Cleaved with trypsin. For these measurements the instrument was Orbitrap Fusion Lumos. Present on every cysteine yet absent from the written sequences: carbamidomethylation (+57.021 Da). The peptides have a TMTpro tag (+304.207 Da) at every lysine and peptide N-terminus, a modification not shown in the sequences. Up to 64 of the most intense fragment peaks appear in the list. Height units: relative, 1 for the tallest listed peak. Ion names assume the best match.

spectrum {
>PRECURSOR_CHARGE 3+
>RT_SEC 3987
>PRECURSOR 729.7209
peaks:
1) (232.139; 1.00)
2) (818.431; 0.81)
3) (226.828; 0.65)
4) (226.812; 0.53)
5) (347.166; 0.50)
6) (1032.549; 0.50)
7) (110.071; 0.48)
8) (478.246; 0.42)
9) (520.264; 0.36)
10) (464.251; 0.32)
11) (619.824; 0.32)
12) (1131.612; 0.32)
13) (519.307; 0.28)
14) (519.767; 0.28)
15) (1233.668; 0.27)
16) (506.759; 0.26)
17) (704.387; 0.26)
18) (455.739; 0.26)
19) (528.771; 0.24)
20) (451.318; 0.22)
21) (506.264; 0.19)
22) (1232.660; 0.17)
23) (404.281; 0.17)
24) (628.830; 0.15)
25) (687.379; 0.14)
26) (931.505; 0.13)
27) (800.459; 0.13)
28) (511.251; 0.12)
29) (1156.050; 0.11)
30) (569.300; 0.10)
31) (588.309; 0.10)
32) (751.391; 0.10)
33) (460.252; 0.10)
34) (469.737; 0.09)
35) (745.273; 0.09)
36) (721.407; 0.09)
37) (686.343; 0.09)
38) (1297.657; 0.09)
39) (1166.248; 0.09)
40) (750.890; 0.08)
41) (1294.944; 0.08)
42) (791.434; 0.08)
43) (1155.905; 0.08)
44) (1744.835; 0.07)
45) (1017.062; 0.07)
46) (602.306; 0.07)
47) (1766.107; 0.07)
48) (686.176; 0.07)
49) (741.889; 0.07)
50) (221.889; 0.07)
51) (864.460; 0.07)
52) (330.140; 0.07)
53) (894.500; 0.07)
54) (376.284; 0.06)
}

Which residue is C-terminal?
Arginine, R.

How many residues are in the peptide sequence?
The peptide has 17 residues.

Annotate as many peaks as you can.
232.14 [y2], 347.17 [y3], 460.25 [y4], 588.31 [y5], 687.38 [y6], 800.46 [y7], 931.51 [y8], 1032.55 [y9], 1131.61 [y10], 1232.66 [y11], 404.28 [b1], 519.31 [b2], 704.39 [b4], 818.43 [b5], 478.25 [b6^2], 528.77 [b7^2], 628.83 [b9^2], 750.89 [b11^2], 864.46 [b13^2], 330.14 [y3-NH3], 469.74 [b6-NH3^2], 519.77 [b7-H2O^2], 520.26 [b7-NH3^2], 569.30 [b8-H2O^2], 619.82 [b9-H2O^2], 741.89 [b11-H2O^2], 376.28 [a1], 110.07 [imm(H)], 751.39 [b11^2 M+1]

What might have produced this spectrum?
VDANNHTVTMLVQIN[Deamidated]GR - high, 99%

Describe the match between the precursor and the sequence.
The calculated m/z comes out at 729.7219, for an error of -1.4 ppm.

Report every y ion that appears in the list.
y2, y3, y4, y5, y6, y7, y8, y9, y10 and y11.

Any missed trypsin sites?
Count: 0.

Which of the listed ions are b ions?
b1, b2, b4, b5, b6, b7, b9, b11 and b13.